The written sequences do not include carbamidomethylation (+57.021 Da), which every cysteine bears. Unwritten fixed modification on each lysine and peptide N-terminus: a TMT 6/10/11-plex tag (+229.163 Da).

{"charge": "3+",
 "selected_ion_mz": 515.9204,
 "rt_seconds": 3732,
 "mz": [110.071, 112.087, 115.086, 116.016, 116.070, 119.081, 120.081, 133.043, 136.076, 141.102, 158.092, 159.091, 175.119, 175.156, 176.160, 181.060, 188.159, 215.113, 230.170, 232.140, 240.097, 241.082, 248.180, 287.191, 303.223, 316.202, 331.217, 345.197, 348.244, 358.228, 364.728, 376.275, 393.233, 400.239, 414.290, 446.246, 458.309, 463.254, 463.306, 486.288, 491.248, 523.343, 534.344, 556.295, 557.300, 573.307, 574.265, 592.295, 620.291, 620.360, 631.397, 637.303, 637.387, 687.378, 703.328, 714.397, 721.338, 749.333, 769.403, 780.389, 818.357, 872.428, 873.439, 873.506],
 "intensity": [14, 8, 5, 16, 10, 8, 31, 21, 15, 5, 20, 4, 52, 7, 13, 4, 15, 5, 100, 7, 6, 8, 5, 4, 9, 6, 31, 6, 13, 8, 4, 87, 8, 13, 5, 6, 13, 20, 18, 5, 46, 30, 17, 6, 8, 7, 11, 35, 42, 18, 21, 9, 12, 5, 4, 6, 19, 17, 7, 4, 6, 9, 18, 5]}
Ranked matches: {"TCEECNFK": "confident, 99%"}
Modifications: only the fixed ones; Chemical formula: C59[13C]8H106N14[15N]2O21S2; Theoretical neutral mass: 1544.7369 Da; Precursor error: +1.6 ppm; Matched intensity: 52%; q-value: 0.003; Protein: Integrin beta-4 (ITGB4, P16144); Position in protein: 647-654; Neutral mass: 1544.739 Da; Order not shown by the fragments: none
Interpreted peaks: 376.275 y1, 523.343 y2, 637.387 y3, 331.217 b1, 491.248 b2, 620.291 b3, 749.333 b4, 620.360 y3-NH3, 780.389 y4-NH3, 303.223 a1, 463.254 a2, 592.295 a3, 721.338 a4, 120.081 imm. F, 133.043 imm. C(cam), 230.170 cleaved tag

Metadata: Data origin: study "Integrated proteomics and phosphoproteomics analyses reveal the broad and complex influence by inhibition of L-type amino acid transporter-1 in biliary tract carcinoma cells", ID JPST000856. The sample derives from Homo sapiens. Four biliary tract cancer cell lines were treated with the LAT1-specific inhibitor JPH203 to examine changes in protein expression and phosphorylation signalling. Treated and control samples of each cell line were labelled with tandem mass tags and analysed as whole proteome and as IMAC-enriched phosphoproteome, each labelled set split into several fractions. The peptides result from digestion with trypsin. Run on Q Exactive.